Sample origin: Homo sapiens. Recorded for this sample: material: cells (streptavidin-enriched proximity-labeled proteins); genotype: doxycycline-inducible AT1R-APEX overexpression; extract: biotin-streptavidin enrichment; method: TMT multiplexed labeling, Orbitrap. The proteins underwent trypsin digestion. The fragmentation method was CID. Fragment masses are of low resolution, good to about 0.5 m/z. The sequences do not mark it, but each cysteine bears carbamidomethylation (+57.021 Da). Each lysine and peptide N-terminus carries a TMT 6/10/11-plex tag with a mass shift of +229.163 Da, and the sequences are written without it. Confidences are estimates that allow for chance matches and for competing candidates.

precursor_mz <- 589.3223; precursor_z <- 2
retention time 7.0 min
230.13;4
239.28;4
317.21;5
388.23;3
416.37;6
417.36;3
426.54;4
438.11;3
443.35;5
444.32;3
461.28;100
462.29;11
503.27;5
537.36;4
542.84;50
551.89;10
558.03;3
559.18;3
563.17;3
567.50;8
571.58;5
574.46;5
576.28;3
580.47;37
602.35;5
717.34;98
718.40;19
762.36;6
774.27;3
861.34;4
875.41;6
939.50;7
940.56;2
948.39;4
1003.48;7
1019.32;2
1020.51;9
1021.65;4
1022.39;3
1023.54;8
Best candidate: SVSVDGTQR
P(correct): 99%
Bonds covered: 8 of 8; Organism: Homo sapiens; Order not fixed by the main ion series: none
Assigned peaks:
b1+: 317.21
a2+: 388.23
b2+: 416.37
y4+: 461.28
y4+ iso1: 462.29
b3+: 503.27
y5-NH3+: 559.18
y5+: 576.28
precursor-H2O++: 580.47
b4+: 602.35
b5+: 717.34
b5+ iso1: 718.40
y7+: 762.36
b6+: 774.27
y8+: 861.34
b7+: 875.41
b8+: 1003.48